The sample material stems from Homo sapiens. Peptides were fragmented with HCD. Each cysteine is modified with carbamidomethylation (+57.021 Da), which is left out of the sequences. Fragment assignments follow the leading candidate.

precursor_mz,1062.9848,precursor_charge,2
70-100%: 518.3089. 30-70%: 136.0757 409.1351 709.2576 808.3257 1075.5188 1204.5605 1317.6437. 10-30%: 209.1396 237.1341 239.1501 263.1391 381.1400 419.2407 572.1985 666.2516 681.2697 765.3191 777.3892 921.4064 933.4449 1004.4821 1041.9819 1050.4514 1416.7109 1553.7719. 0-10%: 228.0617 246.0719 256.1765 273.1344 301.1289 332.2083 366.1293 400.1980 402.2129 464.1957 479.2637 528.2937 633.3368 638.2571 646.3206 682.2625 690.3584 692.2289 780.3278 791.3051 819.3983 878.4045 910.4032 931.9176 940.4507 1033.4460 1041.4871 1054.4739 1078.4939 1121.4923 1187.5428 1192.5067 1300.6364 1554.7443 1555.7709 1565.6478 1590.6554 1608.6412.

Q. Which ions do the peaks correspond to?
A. {"y2": 263.1391, "y3": 419.2407, "y4": 518.3089, "y5": 633.3368, "y6": 690.3584, "y7": 819.3983, "y8": 933.4449, "y9": 1004.4821, "y10": 1075.5188, "y11": 1204.5605, "y12": 1317.6437, "y13": 1416.7109, "y14": 1553.7719, "y14^2+": 777.3892, "y16^2+": 940.4507, "b2": 246.0719, "b3": 409.1351, "b4": 572.1985, "b5": 709.2576, "b6": 808.3257, "b7": 921.4064, "b8": 1050.4514, "b9": 1121.4923, "b16^2+": 931.9176, "y3-17": 402.2129, "y11-17": 1187.5428, "b2-18": 228.0617, "a3": 381.1400, "a6": 780.3278, "precursor-17^2+": 1054.4739, "HV-28 internal": 209.1396, "HV internal": 237.1341, "VR internal": 256.1765, "YH-28 internal": 273.1344, "YH internal": 301.1289, "YHV internal": 400.1980, "YYH internal": 464.1957, "HVLE internal": 479.2637, "Y immonium": 136.0757}

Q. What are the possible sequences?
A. [+43.0058]-SDYYHVLEAANEGDVRPF
Certainty: 99%

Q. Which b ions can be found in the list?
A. b2, b3, b4, b5, b6, b7, b8, b9 and b16.

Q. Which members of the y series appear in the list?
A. y2, y3, y4, y5, y6, y7, y8, y9, y10, y11, y12, y13, y14 and y16.

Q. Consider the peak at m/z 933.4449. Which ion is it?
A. Peak m/z 933.4449 -> y8: the last 8 residues (NEGDVRPF), charge 1+.